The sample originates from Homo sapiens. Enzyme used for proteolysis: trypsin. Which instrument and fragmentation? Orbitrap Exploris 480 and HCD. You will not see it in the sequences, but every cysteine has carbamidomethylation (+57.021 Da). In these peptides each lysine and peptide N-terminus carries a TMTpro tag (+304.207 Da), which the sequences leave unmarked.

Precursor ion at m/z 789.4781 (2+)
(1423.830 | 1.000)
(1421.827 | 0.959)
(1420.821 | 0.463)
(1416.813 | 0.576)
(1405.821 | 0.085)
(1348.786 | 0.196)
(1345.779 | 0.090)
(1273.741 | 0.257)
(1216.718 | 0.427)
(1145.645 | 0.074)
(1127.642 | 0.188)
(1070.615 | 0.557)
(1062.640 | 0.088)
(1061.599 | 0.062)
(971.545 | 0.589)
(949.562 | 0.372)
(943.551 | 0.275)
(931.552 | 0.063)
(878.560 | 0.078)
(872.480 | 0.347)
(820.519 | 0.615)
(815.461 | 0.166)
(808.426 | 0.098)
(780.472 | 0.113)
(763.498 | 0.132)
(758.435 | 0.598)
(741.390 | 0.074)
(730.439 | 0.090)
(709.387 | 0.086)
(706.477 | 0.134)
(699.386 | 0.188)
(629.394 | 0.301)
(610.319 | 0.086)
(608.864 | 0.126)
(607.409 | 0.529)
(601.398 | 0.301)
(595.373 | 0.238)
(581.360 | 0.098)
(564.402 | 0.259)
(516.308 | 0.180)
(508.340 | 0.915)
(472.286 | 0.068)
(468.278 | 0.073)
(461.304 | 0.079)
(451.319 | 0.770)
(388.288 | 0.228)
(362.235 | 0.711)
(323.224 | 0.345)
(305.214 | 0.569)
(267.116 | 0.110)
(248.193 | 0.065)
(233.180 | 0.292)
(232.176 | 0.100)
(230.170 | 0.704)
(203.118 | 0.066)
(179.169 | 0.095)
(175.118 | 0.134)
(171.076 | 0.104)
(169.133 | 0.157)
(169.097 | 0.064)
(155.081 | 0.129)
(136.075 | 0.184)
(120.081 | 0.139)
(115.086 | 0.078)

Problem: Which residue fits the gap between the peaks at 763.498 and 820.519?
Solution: The gap amounts to 57.021; the matching residue is glycine (G) at residue mass 57.021.

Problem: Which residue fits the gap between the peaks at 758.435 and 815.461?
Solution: Measured gap 57.026 versus residue mass 57.021: a match to glycine (G).

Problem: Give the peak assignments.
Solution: 451.319 -> y1 +K, 508.340 -> y2 +G, 607.409 -> y3 +V, 706.477 -> y4 +V, 763.498 -> y5 +G, 820.519 -> y6 +G, 949.562 -> y7 +E, 1062.640 -> y8 +L, 1216.718 -> y10 +PG, 608.864 -> y10++, 362.235 -> b1 +G, 516.308 -> b3 +PG, 629.394 -> b4 +L, 758.435 -> b5 +E, 815.461 -> b6 +G, 872.480 -> b7 +G, 971.545 -> b8 +V, 1070.615 -> b9 +V, 1127.642 -> b10 +G, 931.552 -> y7-H2O, 601.398 -> a4, 730.439 -> a5, 943.551 -> a8, 780.472 -> precursor-H2O++, 155.081 -> PG internal, 305.214 -> cleaved tag

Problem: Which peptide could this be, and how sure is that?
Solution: GPGLEGGVVGK
Probability correct: 0.99